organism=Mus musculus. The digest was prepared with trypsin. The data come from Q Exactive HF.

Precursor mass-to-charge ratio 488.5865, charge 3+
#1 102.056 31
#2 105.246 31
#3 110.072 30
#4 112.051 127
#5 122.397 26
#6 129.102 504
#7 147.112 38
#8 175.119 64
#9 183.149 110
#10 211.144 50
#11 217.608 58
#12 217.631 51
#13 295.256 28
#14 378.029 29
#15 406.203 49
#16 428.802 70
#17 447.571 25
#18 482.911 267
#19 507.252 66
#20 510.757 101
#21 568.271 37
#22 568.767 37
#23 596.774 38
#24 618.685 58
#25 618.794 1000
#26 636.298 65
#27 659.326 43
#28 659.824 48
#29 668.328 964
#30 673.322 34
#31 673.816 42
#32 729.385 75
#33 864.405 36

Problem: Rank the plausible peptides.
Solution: KVTDRVEETSGSR - confident, 99%

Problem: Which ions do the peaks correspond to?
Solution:
y1	175.119
y4	406.203
y5	507.252
y6	636.298
y8	864.405
y9++	510.757
y10++	568.271
y11++	618.794
y12++	668.328
y12-H2O++	659.326
b2-NH3	211.144
p-NH3+++	482.911
E immonium	102.056
y10++ isotope	568.767
y12-H2O++ isotope	659.824

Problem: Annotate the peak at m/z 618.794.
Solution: The peak at m/z 618.794 comes from y11++, that is, the last 11 residues (TDRVEETSGSR), charge 2+.

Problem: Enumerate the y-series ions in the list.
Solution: y1, y4, y5, y6, y8, y9, y10, y11 and y12.

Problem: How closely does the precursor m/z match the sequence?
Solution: Theoretical m/z 488.5865; mass error +0.1 ppm.

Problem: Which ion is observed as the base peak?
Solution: m/z 618.794 is assigned as y11++, that is, the last 11 residues (TDRVEETSGSR), charge 2+.